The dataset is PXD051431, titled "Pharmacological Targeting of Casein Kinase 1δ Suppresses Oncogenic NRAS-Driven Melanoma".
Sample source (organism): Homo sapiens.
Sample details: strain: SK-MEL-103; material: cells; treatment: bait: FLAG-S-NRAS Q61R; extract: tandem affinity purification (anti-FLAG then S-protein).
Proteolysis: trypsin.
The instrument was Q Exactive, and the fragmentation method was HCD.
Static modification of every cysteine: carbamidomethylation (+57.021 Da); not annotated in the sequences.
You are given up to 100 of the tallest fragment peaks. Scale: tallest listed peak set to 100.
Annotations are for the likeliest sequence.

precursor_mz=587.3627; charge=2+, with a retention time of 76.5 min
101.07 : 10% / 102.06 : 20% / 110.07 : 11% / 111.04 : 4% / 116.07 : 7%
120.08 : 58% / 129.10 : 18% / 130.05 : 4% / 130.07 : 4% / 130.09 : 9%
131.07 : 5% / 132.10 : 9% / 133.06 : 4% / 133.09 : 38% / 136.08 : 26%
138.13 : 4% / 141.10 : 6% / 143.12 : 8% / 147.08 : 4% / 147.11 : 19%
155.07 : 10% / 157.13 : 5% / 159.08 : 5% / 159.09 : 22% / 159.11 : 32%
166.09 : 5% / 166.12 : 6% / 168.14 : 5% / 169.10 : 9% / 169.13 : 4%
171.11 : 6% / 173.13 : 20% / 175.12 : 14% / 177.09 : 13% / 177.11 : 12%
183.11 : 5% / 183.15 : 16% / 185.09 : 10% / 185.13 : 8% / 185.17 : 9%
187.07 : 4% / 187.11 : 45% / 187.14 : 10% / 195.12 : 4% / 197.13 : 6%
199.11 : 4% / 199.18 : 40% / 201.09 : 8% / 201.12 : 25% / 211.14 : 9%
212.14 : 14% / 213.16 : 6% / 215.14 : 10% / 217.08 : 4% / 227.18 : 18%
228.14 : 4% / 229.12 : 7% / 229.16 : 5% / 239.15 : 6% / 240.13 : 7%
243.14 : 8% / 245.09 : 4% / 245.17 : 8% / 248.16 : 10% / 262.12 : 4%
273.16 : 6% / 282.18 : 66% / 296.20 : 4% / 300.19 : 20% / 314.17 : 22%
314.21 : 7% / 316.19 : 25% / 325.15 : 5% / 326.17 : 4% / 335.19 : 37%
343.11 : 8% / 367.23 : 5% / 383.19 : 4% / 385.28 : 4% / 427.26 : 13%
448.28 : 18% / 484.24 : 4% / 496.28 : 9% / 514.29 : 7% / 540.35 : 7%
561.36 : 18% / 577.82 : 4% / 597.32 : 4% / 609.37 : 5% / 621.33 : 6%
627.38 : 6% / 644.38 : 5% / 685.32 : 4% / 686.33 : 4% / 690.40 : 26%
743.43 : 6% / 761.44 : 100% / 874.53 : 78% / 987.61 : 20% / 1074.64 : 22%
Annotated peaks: 147.11: y1 +K, 248.16: y2 +T, 335.19: y3 +S, 448.28: y4 +L, 561.36: y5 +L, 690.40: y6 +E, 761.44: y7 +A, 874.53: y8 +I, 987.61: y9 +I, 1074.64: y10 +S, 187.11: b2 +VS, 300.19: b3 +I, 129.10: y1-18, 130.09: y1-17, 743.43: y7-18, 169.10: b2-18, 282.18: b3-18, 159.11: a2, 157.13: internal IA-28, 173.13: internal SI-28, 183.11: internal SI-18, 185.13: internal IA, 199.18: internal II-28, 201.09: internal AE, 201.12: internal SI, 215.14: internal EL-28, 227.18: internal II, 243.14: internal EL, 296.20: internal SII-18, 314.17: internal IAE, 314.21: internal SII, 427.26: internal IIAE, 102.06: imm(E)
Best candidate: VSIIAELLSTK
Match confidence: high
Also possible: none close
Molecular formula: C53H96N12O17
Error: +7.8 ppm
Intensity explained: 57%
Bond coverage: 10 of 10
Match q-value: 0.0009
From protein: Unconventional myosin-Id (MYO1D, O94832)
Protein positions: 297-307
Protein's organism: Homo sapiens
Peptide ends: one end was not made by the enzyme